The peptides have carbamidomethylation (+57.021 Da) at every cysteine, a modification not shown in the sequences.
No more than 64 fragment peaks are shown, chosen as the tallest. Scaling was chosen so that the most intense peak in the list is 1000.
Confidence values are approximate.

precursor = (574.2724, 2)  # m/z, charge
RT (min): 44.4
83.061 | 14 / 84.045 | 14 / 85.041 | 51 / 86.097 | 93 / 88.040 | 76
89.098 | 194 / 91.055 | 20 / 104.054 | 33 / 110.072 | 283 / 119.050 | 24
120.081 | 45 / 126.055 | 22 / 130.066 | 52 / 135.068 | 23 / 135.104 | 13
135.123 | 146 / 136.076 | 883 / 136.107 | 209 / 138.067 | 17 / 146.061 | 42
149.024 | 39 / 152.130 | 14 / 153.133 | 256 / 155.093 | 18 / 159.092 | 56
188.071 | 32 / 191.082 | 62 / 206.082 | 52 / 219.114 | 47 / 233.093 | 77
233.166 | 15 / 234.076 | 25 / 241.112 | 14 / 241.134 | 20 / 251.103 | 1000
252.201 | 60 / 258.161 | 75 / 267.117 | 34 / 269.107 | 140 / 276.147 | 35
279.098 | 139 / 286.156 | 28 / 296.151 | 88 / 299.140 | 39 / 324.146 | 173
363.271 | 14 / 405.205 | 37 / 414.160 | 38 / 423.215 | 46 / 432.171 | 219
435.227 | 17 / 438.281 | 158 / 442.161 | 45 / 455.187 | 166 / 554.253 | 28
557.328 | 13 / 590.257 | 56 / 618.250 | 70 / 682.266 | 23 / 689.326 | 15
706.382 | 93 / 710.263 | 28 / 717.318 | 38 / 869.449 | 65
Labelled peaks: y(1) at 153.133, y(2) at 252.201, y(3) at 438.281, y(5) at 706.382, y(6) at 869.449, y(6)^2+ at 435.227, b(2) at 279.098, b(3) at 442.161, b(5) at 710.263, y(1)-18 at 135.123, y(1)-17 at 136.107, y(4)-18 at 557.328, a(1) at 88.040, a(2) at 251.103, a(5) at 682.266, int(MH-28) at 241.112, int(WV-28) at 258.161, int(MH) at 269.107, int(WV) at 286.156, int(HW-28) at 296.151, int(HW) at 324.146, int(HWV) at 423.215, int(YMH) at 432.171, int(MHW) at 455.187, int(MHWV) at 554.253, int(YMHW) at 618.250, immonium M at 104.054, immonium H at 110.072, immonium Y at 136.076, immonium W at 159.092
Sequence: DYYMHWVK(+6.02)
ID confidence: 98%
Modified residues: a heavy SILAC label on K8
Formula: C49[13C]6H72N12O13S
Mass error: +3.4 ppm
Matched intensity: 78%
Observed mass: 1146.530 Da
Order not shown by the fragments: D1-Y2, M4-H5

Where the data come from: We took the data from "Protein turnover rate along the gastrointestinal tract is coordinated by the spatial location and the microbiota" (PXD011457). Biological source: Mus musculus. Digestion of the proteins employed trypsin. Fragmented using HCD.